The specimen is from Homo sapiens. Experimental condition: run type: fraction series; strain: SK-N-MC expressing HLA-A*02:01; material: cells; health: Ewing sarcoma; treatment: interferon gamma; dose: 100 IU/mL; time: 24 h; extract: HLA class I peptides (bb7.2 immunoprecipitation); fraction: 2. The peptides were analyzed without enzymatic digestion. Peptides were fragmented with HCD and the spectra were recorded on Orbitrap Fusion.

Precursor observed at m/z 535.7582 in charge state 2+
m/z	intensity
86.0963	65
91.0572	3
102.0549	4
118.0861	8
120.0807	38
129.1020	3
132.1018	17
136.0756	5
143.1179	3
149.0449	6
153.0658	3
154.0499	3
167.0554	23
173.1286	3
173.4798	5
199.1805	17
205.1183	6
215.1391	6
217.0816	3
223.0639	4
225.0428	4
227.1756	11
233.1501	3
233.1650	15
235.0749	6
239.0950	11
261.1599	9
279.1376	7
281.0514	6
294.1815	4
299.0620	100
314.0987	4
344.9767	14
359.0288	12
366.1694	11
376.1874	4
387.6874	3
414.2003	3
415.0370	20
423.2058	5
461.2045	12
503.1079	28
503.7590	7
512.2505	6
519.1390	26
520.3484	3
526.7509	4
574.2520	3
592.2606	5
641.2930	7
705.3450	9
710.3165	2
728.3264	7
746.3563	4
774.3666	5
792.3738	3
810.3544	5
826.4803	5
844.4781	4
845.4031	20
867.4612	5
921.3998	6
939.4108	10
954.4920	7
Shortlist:
- FLDSELSM(ox)L: secure, 99%
Modified residues: oxidation on M8
Share of listed intensity explained: 35%
Bonds covered: 6 of 8
From protein: Coiled-coil domain-containing protein R3HCC1L (R3HCC1L, Q7Z5L2)
Location: 486-494
Taxon: Homo sapiens
Observed mass: 1069.502 Da
Peak identities:
86.0963: imm(L/I)
120.0807: imm(F)
132.1018: y1
233.1650: a2
366.1694: y3
939.4108: b8
261.1599: b2
705.3450: b6
503.7590: precursor-CH4SO^2+
279.1376: y2
921.3998: b8-H2O
215.1391: y2-CH4SO
592.2606: b5
810.3544: y7
774.3666: b7-H2O
526.7509: precursor-H2O^2+
746.3563: y7-CH4SO
102.0549: imm(E)
376.1874: b3
792.3738: b7
574.2520: b5-H2O